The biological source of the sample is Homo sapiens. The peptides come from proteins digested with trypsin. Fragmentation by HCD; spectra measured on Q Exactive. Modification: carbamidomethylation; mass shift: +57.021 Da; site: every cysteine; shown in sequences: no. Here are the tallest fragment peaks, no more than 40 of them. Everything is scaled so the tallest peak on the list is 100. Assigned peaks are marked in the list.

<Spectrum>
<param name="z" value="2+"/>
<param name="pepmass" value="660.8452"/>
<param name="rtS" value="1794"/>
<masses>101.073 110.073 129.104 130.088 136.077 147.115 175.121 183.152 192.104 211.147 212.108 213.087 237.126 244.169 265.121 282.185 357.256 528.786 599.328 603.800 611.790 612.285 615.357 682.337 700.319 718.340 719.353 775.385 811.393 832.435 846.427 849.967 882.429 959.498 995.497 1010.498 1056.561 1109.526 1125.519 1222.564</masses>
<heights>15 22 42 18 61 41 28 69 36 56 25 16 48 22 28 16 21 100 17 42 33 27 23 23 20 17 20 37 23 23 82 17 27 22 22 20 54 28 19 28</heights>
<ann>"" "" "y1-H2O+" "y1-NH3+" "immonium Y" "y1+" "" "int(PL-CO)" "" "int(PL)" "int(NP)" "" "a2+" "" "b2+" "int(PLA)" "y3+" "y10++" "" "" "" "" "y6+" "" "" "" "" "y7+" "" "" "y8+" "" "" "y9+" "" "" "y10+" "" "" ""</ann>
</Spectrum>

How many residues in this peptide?
Number of residues: 12.

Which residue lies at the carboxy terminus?
That is lysine (K).

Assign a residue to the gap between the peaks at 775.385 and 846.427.
Taking the difference yields 71.042, in agreement with alanine (A), residue mass 71.037.

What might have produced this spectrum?
YTPLACGSNPLK
Certainty: very strong

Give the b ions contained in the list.
b2.

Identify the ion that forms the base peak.
Ion y10++ is the peak at m/z 528.786: the last 10 residues (PLACGSNPLK), charge 2+.

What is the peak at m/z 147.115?
m/z 147.115 is assigned as y1+, that is, the last residue (K), charge 1+.